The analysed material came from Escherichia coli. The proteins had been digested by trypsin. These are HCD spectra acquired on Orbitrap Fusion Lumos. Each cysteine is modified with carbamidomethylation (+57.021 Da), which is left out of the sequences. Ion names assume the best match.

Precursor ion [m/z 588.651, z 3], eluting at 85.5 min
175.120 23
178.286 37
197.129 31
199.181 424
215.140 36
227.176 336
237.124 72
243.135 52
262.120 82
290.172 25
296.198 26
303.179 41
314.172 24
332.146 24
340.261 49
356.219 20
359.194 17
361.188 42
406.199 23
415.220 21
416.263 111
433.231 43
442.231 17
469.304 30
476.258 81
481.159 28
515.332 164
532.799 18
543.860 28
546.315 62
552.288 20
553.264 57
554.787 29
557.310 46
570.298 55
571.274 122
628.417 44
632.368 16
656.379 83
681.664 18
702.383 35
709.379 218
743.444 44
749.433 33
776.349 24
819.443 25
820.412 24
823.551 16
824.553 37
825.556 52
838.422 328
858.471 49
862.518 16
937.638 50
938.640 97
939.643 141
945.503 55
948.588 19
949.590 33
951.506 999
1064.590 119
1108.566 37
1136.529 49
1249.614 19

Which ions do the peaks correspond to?
y1 +R 175.120 | y2 +Q 303.179 | y3 +L 416.263 | y4 +V 515.332 | y5 +I 628.417 | y6 +D 743.444 | y7 +D 858.471 | y8 +S 945.503 | y9 +Y 1108.566 | y9(2+) 554.787 | y12(2+) +PVV 702.383 | b2 +FN 262.120 | b3 +V 361.188 | b5 +PV 557.310 | b6 +V 656.379 | b7 +Y 819.443 | b10 +SDD 1136.529 | b11 +I 1249.614

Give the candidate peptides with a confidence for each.
FNVPVVYSDDIVLQR, 0.99